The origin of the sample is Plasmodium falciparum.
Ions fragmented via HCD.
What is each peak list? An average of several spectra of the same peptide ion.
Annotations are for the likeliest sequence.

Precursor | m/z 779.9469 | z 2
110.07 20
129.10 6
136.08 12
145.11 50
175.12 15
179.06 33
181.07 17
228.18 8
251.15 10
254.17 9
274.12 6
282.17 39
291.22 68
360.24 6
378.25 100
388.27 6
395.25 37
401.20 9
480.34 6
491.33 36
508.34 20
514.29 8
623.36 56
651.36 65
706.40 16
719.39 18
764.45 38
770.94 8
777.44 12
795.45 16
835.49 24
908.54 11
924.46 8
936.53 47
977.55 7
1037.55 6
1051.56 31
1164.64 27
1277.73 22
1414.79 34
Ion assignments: y2 (378.25), y1 (291.22), y4 (651.36), b4 (623.36), intact tag (145.11), y7 (936.53), b1 (282.17), y5 (764.45), b2 (395.25), y3 (491.33), y8 (1051.56), y9 (1164.64), y6 (835.49), y10 (1277.73), b3 (508.34), imm. H (110.07), b6 (795.45), b5-18 (706.40), b6-18 (777.44), b7 (908.54), int(LDTA) (401.20), a1 (254.17), p-18^2+ (770.94), int(LC(+57.02)) (274.12), a3 (480.34), y2-18 (360.24)
Putative peptide: (+144.10)-HLLDTALC(+57.02)ISK(+144.10)
Probability correct: 0.99
Modifications: an iTRAQ 4-plex tag on the N-terminus, carbamidomethylation on C8 and an iTRAQ 4-plex tag on K11 | Chemical formula: C63[13C]6H119N17[15N]2O19S | Calculated monoisotopic mass: 1557.8792 Da | Share of listed intensity explained: 81%